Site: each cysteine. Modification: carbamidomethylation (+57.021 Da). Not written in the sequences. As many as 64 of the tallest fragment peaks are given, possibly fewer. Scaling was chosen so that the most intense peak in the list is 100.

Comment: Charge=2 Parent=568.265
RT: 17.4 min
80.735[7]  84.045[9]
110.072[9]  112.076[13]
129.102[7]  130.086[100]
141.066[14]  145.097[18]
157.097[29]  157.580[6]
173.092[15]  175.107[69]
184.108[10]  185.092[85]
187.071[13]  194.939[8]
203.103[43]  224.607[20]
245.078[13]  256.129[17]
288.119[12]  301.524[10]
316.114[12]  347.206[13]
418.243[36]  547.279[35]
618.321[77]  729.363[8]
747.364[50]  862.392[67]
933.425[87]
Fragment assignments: y3 347.206, y4 418.243, y5 547.279, y6 618.321, y7 747.364, y8 862.392, y9 933.425, b2 203.103, y7-H2O 729.363, b2-H2O 185.092, b3-H2O 256.129, a2 175.107, TA-CO internal 145.097, TA internal 173.092, AD internal 187.071, DE internal 245.078, TAD internal 288.119, ADE internal 316.114, imm(E-H2O) 84.045
First choice: TTADEAEATAR (confidence 0.99)
PTMs: none; Calculated mass: 1134.5153 Da; Matched intensity: 74%; Bond coverage: 7 of 10; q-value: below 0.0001; Measured neutral mass: 1134.515 Da; Stretches of unproven order: T9-R11

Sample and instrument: Organism of origin: Streptomyces peucetius subsp. caesius. The industrial Streptomyces peucetius strain G001 was engineered with aclarubicin and rhodomycin pathway genes and a dnrS deletion to produce N,N-dimethylated anthracyclines. Label-free quantitative proteomics of the engineered strain MAG304, grown in E1 medium and harvested after 2, 3 or 4 days, was used to check whether the P450 DoxA is abundant enough. The proteins underwent trypsin digestion. Instrument: Q Exactive HF, HCD.